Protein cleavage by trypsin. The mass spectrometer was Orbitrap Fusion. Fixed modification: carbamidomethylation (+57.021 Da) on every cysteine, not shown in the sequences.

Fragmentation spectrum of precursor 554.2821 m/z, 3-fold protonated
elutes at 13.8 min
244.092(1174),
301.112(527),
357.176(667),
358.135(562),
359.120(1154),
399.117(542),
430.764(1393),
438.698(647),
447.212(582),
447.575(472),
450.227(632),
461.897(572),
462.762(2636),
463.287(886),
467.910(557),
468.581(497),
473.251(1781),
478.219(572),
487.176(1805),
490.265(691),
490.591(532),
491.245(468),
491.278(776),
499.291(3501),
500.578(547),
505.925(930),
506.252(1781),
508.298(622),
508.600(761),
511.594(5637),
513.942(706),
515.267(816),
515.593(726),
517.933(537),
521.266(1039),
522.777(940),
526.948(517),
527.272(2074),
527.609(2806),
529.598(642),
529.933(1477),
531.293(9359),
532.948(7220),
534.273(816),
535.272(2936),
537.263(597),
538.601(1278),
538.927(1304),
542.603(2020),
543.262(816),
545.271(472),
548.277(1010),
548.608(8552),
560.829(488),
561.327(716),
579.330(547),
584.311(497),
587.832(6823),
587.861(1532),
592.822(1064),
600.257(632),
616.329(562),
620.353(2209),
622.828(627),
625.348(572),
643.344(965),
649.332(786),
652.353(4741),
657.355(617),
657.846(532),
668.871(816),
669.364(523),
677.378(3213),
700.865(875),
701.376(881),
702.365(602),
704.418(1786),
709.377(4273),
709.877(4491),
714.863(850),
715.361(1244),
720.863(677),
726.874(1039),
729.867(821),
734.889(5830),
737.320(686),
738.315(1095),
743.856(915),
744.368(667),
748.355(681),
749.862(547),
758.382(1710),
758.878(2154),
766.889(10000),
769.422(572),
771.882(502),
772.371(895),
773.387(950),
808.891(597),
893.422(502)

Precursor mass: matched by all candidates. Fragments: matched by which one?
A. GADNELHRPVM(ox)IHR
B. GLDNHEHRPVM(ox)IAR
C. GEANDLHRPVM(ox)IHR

A

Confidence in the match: 0.99
Annotated peaks:
462.762 → y7++
531.293 → y8++
587.832 → y9++
652.353 → y10++
709.377 → y11++
473.251 → y11+++
766.889 → y12++
511.594 → y12+++
535.272 → y13+++
244.092 → b3
358.135 → b4
487.176 → b5
600.257 → b6
737.320 → b7
893.422 → b8
447.212 → b8++
545.271 → b10++
743.856 → b13++
508.298 → y4-CH4SO
704.418 → y6-CH4SO
430.764 → y7-CH4SO++
499.291 → y8-CH4SO++
522.777 → y8-NH3++
579.330 → y9-NH3++
620.353 → y10-CH4SO++
643.344 → y10-H2O++
677.378 → y11-CH4SO++
700.865 → y11-NH3++
734.889 → y12-CH4SO++
758.382 → y12-NH3++
438.698 → b8-NH3++
532.948 → p-CH4SO+++
548.277 → p-H2O+++
548.608 → p-NH3+++
301.112 → int. ADN
357.176 → int. NEL
359.120 → int. DNE
709.877 → y11++ 13C
758.878 → y12-NH3++ 13C